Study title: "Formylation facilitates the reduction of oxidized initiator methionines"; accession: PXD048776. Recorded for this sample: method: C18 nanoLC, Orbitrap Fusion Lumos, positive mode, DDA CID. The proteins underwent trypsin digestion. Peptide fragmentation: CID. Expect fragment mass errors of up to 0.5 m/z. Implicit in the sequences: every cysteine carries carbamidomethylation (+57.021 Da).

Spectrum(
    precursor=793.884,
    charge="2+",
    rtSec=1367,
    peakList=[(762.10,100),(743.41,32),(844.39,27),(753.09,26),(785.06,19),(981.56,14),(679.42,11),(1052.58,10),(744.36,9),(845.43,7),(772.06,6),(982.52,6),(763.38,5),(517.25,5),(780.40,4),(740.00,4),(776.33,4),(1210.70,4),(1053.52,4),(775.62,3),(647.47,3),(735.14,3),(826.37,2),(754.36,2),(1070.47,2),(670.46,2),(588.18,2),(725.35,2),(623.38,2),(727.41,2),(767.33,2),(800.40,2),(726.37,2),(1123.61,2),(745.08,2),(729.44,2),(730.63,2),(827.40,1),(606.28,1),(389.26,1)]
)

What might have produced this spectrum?
TQM[Oxidation]SAAHTPEQITR
How sure: almost certain, 99%
Alternative assignments: -

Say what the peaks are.
- 389.26: y3 +ITR
- 743.41: y6 +PEQ
- 981.56: y8 +HT
- 1052.58: y9 +A
- 1210.70: y11 +SA
- 679.42: y12++ +M[Oxidation]
- 606.28: b6
- 1070.47: b10
- 670.46: y12-H2O++
- 588.18: b6-H2O
- 844.39: b8 or y7
- 785.06: p-H2O++
- 744.36: y6 M+1
- 982.52: y8 M+1

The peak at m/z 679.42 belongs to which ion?
The peak at m/z 679.42 is y12++: the last 12 residues (MSAAHTPEQITR), charge 2+.